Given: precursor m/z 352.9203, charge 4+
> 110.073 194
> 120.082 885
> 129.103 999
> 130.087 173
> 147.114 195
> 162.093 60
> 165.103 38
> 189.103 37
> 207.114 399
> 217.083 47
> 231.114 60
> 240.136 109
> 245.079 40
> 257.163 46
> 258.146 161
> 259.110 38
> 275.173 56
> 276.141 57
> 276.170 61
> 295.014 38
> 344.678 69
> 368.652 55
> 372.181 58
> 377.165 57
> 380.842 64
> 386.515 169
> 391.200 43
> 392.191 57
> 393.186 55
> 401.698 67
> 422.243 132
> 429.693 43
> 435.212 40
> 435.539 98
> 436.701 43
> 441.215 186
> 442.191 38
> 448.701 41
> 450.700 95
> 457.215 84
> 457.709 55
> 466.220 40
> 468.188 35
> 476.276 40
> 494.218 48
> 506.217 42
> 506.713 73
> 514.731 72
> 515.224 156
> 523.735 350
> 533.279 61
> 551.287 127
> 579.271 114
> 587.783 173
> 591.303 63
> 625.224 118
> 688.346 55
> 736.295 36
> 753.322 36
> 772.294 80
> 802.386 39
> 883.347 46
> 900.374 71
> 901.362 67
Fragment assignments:
147.11  y1+ +K
275.17  y2+ +Q
422.24  y3+ +F
551.29  y4+ +E
688.35  y5+ +H
344.68  y5++
802.39  y6+ +N
401.70  y6++
466.22  y7++ +E
523.74  y8++ +D
587.78  y9++ +K
392.19  y9+++
441.22  y10+++ +F
429.69  b7++
494.22  b8++ +E
129.10  y1-H2O+
130.09  y1-NH3+
257.16  y2-H2O+
258.15  y2-NH3+
533.28  y4-H2O+
393.19  y6-NH3++
457.22  y7-H2O++
457.71  y7-NH3++
514.73  y8-H2O++
515.22  y8-NH3++
579.27  y9-NH3++
207.11  a2+
217.08  internal-DE-CO
245.08  internal-DE
276.17  internal-FK
391.20  internal-FKD
110.07  H immonium
120.08  F immonium
Ranking: {"SFKDENHEFQK": "99%"}
Theoretical neutral mass: 1407.6419 Da | Protein match: Guanylate-binding protein 4 (GBP4, Q96PP9) | Position in protein: 386-396 | Protein's organism: Homo sapiens | Neutral mass: 1407.652 Da | Residues the ladder does not order: none

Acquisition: The specimen is from Homo sapiens. Peptides were fragmented with HCD.